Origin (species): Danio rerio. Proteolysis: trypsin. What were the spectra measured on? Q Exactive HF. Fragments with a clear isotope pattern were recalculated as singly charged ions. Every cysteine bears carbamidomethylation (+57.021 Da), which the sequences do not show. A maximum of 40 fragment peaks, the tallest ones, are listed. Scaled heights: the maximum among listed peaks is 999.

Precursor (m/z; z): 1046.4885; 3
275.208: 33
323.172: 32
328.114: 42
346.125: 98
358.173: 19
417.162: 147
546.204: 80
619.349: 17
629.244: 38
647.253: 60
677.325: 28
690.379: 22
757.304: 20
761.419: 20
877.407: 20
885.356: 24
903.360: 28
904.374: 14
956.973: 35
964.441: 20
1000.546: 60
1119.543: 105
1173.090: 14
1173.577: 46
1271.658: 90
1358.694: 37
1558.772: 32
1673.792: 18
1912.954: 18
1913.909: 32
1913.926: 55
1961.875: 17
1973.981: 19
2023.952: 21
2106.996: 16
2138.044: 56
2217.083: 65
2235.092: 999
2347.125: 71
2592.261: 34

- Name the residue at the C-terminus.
  Lysine, symbol K.

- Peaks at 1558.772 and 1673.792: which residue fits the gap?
  Taking the difference yields 115.020, in agreement with aspartate (D), residue mass 115.027.

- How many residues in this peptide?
  Its length is 32 residues.

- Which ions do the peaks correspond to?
  275.21 → y2 +KK
690.38 → y7
761.42 → y8 +A
1000.55 → y11 +PAA
1271.66 → y14 +PSS
1358.69 → y15 +S
1558.77 → y17 +AE
1673.79 → y18 +D
956.97 → y21^2+ +PAA
2138.04 → y23 +PQ
2235.09 → y24 +P
2592.26 → y27 +TQQ
346.13 → b3 +(+42.01)-SSE
417.16 → b4 +A
546.20 → b5 +E
647.25 → b6 +T
2023.95 → y22-NH3
2217.08 → y24-H2O
1173.58 → y25-NH3^2+
328.11 → b3-H2O
629.24 → b6-H2O
757.30 → b7-H2O
885.36 → b8-H2O
323.17 → internal QPP
358.17 → internal TQQ

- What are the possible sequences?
  (+42.01)-SSEAETQQPPQPAADAESPSSPAAAATAGDKK (confidence 0.99)

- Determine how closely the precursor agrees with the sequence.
  The mass error is +0.1 ppm, as the calculated m/z is 1046.4884.